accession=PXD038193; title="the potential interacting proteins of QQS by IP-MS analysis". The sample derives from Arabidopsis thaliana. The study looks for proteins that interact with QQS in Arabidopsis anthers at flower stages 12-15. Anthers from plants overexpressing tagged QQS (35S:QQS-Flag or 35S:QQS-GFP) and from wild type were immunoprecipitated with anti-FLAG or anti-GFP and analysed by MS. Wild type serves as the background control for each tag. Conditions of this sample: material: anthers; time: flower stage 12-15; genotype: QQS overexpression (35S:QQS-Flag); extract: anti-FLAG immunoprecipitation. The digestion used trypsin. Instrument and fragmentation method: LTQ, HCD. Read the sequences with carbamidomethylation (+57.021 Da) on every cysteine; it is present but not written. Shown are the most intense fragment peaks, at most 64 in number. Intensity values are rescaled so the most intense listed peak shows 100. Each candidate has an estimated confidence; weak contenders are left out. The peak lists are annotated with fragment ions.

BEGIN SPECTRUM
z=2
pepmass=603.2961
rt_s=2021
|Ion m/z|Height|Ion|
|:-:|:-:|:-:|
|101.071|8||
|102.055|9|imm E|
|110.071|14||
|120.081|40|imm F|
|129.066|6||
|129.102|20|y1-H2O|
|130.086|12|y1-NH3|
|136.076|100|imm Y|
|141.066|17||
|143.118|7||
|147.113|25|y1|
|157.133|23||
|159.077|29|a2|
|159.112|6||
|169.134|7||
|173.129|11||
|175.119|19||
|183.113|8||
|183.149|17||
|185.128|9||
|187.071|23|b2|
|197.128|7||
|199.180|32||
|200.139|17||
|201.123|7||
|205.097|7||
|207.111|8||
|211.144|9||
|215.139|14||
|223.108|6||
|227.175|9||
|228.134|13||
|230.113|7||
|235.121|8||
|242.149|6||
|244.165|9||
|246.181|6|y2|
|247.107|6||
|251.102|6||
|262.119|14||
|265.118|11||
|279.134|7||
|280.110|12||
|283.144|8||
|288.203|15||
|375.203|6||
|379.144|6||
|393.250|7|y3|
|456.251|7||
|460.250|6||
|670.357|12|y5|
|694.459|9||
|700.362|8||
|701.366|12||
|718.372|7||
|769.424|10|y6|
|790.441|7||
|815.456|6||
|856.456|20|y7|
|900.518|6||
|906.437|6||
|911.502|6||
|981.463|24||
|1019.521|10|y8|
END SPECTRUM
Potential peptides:
  GEYSVNYFVK, 99%
Chemical formula: C57H80N12O17
Calculated monoisotopic mass: 1204.5764 Da
Mass error: +1.0 ppm
Share of listed intensity explained: 39%
Cleavages seen: 7 of 9
Neutral mass: 1204.578 Da
Order taken from the database: G1-E2, N6-Y7